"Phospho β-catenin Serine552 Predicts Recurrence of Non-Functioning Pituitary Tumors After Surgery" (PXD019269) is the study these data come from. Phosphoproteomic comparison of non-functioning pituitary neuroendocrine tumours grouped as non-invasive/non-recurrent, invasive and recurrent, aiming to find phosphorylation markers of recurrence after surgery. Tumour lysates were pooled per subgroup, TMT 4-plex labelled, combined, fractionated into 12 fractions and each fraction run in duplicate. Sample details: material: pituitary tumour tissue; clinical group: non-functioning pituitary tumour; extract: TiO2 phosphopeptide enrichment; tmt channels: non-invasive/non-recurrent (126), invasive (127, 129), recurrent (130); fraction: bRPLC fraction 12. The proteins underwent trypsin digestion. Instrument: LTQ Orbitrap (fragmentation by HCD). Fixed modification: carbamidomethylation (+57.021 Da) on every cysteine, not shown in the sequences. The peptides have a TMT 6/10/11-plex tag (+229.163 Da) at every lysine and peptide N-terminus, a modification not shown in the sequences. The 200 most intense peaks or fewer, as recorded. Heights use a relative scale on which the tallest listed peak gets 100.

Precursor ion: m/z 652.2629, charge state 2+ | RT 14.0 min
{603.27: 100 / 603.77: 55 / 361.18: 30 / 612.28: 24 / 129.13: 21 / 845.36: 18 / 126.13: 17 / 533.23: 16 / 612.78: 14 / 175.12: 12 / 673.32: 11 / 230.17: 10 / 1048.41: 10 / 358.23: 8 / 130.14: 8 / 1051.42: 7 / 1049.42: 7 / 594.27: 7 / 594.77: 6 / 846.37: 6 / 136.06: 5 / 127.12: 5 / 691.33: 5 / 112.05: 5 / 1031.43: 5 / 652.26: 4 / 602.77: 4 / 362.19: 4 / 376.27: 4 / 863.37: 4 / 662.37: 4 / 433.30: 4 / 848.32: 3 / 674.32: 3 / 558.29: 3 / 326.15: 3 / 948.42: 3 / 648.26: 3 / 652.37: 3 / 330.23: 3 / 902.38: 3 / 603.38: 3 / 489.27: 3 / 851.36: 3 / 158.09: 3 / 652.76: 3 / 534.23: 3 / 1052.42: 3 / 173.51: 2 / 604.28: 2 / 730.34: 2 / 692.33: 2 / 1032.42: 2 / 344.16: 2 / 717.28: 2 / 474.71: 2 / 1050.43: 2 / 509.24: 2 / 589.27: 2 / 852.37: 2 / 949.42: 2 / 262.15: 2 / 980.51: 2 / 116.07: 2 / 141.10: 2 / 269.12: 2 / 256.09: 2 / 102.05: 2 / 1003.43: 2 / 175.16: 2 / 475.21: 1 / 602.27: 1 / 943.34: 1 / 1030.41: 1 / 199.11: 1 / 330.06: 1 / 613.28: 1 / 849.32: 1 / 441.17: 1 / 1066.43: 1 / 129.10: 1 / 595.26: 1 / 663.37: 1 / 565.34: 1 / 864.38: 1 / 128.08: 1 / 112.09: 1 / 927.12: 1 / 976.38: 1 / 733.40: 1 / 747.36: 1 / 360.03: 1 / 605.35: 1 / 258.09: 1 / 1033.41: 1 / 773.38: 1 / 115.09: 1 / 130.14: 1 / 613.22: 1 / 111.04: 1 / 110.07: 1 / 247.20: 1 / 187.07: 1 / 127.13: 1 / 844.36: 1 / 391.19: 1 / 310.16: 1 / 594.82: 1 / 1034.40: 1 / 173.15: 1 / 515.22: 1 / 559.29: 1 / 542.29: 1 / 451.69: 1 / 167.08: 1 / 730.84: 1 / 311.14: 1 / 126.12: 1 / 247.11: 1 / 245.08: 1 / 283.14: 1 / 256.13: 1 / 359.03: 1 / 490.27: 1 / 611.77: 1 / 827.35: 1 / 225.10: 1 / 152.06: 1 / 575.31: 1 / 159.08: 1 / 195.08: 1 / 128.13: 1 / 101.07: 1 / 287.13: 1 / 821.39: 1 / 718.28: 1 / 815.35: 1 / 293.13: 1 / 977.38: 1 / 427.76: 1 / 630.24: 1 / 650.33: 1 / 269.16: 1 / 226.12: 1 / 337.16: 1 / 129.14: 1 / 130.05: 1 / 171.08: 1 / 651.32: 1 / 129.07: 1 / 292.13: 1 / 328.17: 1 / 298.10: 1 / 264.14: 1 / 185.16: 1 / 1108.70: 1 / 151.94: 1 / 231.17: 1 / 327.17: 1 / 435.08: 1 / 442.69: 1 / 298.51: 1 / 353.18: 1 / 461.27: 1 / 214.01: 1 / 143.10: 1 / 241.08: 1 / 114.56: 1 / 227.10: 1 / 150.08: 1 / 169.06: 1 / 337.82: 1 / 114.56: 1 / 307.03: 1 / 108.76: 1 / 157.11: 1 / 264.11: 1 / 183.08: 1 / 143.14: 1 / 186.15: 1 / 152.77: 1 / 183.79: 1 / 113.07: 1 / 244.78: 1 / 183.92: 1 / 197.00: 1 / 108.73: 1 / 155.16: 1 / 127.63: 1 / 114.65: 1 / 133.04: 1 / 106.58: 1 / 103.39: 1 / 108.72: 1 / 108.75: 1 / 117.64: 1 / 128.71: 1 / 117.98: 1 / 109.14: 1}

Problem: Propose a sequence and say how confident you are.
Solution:
* QMS(ph)DGDGER | 99%

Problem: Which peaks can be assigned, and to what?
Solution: precursor-H3PO4(2+) = 603.27, precursor-H3PO4(2+) iso1 = 603.77, y3 = 361.18, reporter ion = 129.13, b6-H3PO4 = 845.36, reporter ion = 126.13, y5 = 533.23, y1 = 175.12, b4-H3PO4 = 673.32, tag ion = 230.17, b1 = 358.23, reporter ion = 130.14, b6-H3PO4 iso1 = 846.37, reporter ion = 127.12, b8-H3PO4 = 1031.43, precursor(2+) = 652.26, y3 iso1 = 362.19, y8-H3PO4 = 848.32, b4-H3PO4 iso1 = 674.32, b3-H3PO4 = 558.29, y6 = 648.26, a1 = 330.23, b7-H3PO4 = 902.38, b2 = 489.27, y1-NH3 = 158.09, precursor(2+) iso1 = 652.76, y5 iso1 = 534.23, precursor-H3PO4(2+) iso2 = 604.28, b5-H3PO4 = 730.34, b8-H3PO4 iso1 = 1032.42, y3-NH3 = 344.16, y7-H3PO4 = 717.28, imm E = 102.05, b6 = 943.34, y8-H3PO4 iso1 = 849.32, imm R-NH3 = 112.09, reporter ion = 130.14, GE internal = 187.07, reporter ion = 127.13, y5-H2O = 515.22, b3-H3PO4 iso1 = 559.29, reporter ion = 126.12, GE-CO internal = 159.08, reporter ion = 128.13, imm Q = 101.07, y2-NH3 = 287.13, y7-H3PO4 iso1 = 718.28, y6-H2O = 630.24, reporter ion = 129.14, tag ion iso1 = 231.17, a2 = 461.27, GE-H2O internal = 169.06, y1-H2O = 157.11

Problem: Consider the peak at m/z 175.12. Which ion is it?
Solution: Ion: y1. m/z: 175.12. Corresponds to the last residue (R), charge 1+.

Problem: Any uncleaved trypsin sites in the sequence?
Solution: No missed sites.